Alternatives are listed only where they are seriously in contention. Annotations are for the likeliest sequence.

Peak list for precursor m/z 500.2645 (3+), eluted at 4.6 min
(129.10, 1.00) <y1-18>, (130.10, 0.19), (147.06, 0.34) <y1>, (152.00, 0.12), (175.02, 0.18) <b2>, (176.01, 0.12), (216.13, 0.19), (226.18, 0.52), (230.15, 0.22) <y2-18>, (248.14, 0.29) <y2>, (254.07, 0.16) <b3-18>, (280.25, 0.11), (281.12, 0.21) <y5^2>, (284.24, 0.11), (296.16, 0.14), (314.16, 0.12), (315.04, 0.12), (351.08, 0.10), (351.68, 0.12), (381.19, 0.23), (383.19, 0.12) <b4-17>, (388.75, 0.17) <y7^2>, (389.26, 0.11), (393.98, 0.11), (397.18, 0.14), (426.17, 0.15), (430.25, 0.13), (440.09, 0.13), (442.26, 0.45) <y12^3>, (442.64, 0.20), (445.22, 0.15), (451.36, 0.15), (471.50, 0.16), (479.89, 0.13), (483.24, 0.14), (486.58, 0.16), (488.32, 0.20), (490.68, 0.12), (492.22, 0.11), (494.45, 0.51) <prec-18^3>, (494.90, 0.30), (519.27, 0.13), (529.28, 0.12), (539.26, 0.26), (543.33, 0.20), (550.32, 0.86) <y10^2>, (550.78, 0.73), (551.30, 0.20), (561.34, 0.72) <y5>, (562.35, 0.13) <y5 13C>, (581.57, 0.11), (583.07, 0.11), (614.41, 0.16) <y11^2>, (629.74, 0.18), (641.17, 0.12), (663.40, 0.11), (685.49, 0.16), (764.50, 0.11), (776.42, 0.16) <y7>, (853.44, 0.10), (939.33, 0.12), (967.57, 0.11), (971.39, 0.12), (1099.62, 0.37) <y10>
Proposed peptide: SSPKPPESKPSETK
How sure: 0.99
PTMs: none; Explained intensity: 44%; Bond coverage: 7 of 13; Source protein: Collagen triple helix repeat (Nmar_0682, A9A489); Organism: Nitrosopumilus maritimus; Precursor neutral mass: 1497.772 Da; Stretches of unproven order: P5-E7, S8-K9, P10-E12

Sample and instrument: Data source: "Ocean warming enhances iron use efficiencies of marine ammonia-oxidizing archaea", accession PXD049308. Species of origin: Nitrosopumilus maritimus SCM1. Experimental condition: strain: SCM1; material: whole cells; medium: trace metal clean medium with 1 mM ammonia. The sample was digested using trypsin. The mass spectrometer used for acquisition was Orbitrap Fusion. Fragment masses are of low resolution, good to about 0.5 m/z.